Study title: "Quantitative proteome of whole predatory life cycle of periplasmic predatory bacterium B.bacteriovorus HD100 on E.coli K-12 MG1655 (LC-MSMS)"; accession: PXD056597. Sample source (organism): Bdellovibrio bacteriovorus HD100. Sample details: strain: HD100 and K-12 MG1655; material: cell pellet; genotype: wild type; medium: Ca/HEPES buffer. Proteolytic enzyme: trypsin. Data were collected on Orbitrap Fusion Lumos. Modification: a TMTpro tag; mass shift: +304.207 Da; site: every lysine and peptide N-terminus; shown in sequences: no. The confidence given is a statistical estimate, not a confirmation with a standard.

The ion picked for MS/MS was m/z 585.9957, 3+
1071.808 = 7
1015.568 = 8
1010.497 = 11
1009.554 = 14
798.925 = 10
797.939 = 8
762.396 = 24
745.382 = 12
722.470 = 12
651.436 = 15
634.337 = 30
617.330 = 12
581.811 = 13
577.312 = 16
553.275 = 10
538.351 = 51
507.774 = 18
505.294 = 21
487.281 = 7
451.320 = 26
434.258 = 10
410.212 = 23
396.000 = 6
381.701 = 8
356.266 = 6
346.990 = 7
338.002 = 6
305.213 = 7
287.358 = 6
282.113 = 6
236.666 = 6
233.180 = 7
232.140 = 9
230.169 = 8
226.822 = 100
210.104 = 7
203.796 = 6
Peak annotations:
451.320,y1
538.351,y2
651.436,y3
722.470,y4
434.258,b1
505.294,b2
634.337,b3
762.396,b4
487.281,b2-18
305.213,cleaved tag
Match: EAEQGSQAISK
Estimated confidence: very strong, 99%
PTMs: only the fixed ones
Elemental formula: C62[13C]14H128N16[15N]4O26
Calculated mass: 1754.9660 Da
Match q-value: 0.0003
Organism: Bdellovibrio bacteriovorus
Neutral mass: 1754.965 Da